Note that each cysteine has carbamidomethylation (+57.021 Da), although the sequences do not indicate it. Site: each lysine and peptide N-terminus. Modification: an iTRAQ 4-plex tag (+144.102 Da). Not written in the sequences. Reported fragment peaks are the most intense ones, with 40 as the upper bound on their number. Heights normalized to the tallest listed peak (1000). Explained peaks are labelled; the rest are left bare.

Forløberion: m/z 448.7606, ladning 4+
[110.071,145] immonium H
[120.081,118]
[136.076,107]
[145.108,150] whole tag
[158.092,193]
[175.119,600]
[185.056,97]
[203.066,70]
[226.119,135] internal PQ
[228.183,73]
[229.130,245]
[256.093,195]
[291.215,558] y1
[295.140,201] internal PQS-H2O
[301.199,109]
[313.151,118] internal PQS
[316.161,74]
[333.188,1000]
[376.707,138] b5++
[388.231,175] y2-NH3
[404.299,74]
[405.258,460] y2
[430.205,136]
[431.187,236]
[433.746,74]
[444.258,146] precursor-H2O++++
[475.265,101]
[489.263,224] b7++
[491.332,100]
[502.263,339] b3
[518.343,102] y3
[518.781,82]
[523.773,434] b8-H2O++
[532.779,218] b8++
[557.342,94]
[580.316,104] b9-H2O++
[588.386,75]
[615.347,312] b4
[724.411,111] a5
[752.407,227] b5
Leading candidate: LEDLHPQSLPLNK
ID confidence: confident, 99%
Modifications: only the fixed ones; Formula: C75[13C]6H134N20[15N]2O23; Monoisotopic mass: 1791.0134 Da; Explained intensity: 53%; Protein: Lymphocyte antigen 6 complex locus protein G5c (Ly6g5c, Q8K1T5); Location: 45-57; Measured neutral mass: 1791.013 Da

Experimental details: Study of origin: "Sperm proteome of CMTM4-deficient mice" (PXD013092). The analysed material came from Mus musculus. Experimental condition: material: sperm; itraq mix: Cmtm4 knockout and wild type. The protein sample was treated with trypsin for digestion. Instrument = Q Exactive.